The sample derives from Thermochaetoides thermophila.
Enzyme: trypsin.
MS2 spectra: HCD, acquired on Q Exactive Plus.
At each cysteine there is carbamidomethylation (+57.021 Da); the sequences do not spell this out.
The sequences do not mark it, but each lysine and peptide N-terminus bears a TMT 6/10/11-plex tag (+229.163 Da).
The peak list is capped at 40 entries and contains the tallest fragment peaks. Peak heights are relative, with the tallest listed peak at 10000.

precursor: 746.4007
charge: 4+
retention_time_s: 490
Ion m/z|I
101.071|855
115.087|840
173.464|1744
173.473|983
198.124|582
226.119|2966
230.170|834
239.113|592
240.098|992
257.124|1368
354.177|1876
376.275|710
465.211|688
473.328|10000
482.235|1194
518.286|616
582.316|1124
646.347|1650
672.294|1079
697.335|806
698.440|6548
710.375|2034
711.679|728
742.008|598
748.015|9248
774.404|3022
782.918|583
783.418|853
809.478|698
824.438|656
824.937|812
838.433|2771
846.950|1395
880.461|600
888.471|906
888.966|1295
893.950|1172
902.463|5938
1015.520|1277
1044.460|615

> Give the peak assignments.
376.28 [y_1]; 473.33 [y_2]; 698.44 [y_4]; 518.29 [b_6(2+)]; 582.32 [b_7(2+)]; 646.35 [b_8(2+)]; 710.38 [b_9(2+)]; 774.40 [b_10(2+)]; 838.43 [b_11(2+)]; 902.46 [b_12(2+)]; 809.48 [y_5-NH3]; 893.95 [b_12-NH3(2+)]; 198.12 [int QP-CO]; 226.12 [int QP]; 257.12 [int QQ]; 354.18 [int QQP]; 482.24 [int QQQP]; 101.07 [immonium Q]; 230.17 [whole tag]

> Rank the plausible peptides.
1. RHQQQQQQQQQQPQQQPQPK [99%]

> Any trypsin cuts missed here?
1; cleavage was missed after R1.